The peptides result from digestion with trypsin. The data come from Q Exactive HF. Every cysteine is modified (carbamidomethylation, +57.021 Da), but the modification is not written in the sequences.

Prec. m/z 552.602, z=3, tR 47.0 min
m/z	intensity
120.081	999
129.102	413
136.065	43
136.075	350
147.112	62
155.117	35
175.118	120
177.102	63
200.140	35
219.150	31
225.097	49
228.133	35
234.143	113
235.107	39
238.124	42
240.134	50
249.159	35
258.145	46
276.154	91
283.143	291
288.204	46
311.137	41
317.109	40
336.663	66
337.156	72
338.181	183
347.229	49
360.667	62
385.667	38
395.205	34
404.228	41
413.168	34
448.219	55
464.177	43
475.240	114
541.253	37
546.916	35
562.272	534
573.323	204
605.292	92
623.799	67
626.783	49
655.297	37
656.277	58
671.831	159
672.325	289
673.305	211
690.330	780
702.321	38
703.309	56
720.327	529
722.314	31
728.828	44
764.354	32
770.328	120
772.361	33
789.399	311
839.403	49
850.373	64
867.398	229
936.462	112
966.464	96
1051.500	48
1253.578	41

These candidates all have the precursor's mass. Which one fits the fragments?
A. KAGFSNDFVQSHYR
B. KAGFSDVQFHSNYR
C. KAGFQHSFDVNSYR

A: KAGFSNDFVQSHYR. b and y ions with a match: 19 for A, 7 for B and 7 for C.

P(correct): 99%
Fragment annotation:
* 175.118 = y1
* 338.181 = y2
* 475.240 = y3
* 238.124 = y3++
* 562.272 = y4
* 690.330 = y5
* 789.399 = y6
* 395.205 = y6++
* 936.462 = y7
* 1051.500 = y8
* 626.783 = y10++
* 728.828 = y12++
* 764.354 = y13++
* 200.140 = b2
* 404.228 = b4
* 720.327 = b7
* 360.667 = b7++
* 867.398 = b8
* 966.464 = b9
* 672.325 = y5-H2O
* 673.305 = y5-NH3
* 336.663 = y5-H2O++
* 337.156 = y5-NH3++
* 240.134 = b3-NH3
* 120.081 = b3-H2O++
* 702.321 = b7-H2O
* 703.309 = b7-NH3
* 850.373 = b8-NH3
* 839.403 = a8
* 225.097 = int SH
* 228.133 = int VQ
* 235.107 = int FS
* 317.109 = int SND
* 464.177 = int FSND
* 136.075 = immonium Y